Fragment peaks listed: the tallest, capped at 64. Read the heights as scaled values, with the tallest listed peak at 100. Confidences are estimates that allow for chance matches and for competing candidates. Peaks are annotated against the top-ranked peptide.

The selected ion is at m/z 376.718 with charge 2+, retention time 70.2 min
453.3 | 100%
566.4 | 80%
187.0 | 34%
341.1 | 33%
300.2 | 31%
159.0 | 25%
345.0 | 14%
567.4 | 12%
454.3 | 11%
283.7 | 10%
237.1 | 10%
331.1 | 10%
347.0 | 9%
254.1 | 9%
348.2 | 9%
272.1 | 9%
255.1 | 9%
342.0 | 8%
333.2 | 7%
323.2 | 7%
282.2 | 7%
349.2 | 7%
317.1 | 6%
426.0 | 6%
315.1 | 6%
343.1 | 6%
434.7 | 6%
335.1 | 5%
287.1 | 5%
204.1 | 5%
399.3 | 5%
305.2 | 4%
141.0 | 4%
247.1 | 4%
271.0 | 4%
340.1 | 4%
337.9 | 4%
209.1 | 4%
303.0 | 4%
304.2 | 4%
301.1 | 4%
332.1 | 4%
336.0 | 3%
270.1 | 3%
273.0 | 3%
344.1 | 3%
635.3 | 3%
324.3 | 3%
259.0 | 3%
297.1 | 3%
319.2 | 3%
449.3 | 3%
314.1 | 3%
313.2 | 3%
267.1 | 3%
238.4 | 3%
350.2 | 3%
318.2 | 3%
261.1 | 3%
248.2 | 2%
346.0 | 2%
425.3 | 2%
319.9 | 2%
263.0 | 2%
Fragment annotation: 453.3 [y4], 566.4 [y5 +L], 283.7 [y5^2], 187.0 [b2 +DA], 300.2 [b3 +L], 399.3 [b4 +V], 635.3 [b6 +HV], 282.2 [b3-18], 159.0 [a2], 272.1 [a3], 454.3 [y4 M+1], 567.4 [y5 M+1]
Best hit: DALVHVV [0.90]; or DALVVHV [0.05]
Elemental formula: C34H57N9O10; Monoisotopic mass: 751.4228 Da; Matched intensity: 54%; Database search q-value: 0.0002; Protein match: Uncharacterized GTP-binding protein C428.15 (SPBC428.15, O94362); Location: 109-115; Species: Schizosaccharomyces pombe; Observed mass: 751.421 Da; Order not fixed by the main ion series: D1-A2, H5-V6

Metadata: Material from Schizosaccharomyces pombe OY26 was analysed. Sample conditions: strain: oy26; material: whole cell lysate; extract: in-gel digest with AspN. Proteins were subjected to digestion with Asp-N. The fragmentation method was CID, and the measurements were made on LTQ Orbitrap Elite. Fragment m/z values are accurate only to about 0.5.